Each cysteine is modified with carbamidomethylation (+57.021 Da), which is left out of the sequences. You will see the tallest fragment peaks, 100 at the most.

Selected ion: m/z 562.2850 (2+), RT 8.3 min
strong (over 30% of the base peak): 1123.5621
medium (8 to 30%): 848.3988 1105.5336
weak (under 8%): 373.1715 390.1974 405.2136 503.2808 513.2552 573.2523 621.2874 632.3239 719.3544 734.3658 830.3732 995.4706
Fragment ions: 390.1974 (y_3 +NEK) | 503.2808 (y_4 +L) | 632.3239 (y_5 +E) | 719.3544 (y_6 +S) | 995.4706 (y_8 +FE) | 405.2136 (b_3 +KFE) | 621.2874 (b_5 +SE) | 734.3658 (b_6 +L) | 373.1715 (y_3-NH3) | 1123.5621 (prec)
Top candidate: KFESELNEK - 0.99
Modifications: none; Formula: C49H78N12O18; Precursor error: -0.2 ppm; Intensity explained: 78%; Bonds covered: 5 of 8; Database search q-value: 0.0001

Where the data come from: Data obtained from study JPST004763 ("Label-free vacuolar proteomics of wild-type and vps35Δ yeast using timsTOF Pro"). Species: Saccharomyces cerevisiae. Isolated vacuoles digested with the iST kit; label-free DDA-PASEF on a timsTOF Pro; searched against UniProt yeast with PEAKS Studio X at 1% FDR. The sample: strain: BY4741; material: isolated vacuoles; genotype: vps35 deletion; time: stationary phase. The digest was prepared with trypsin. What were the spectra measured on? timsTOF Pro.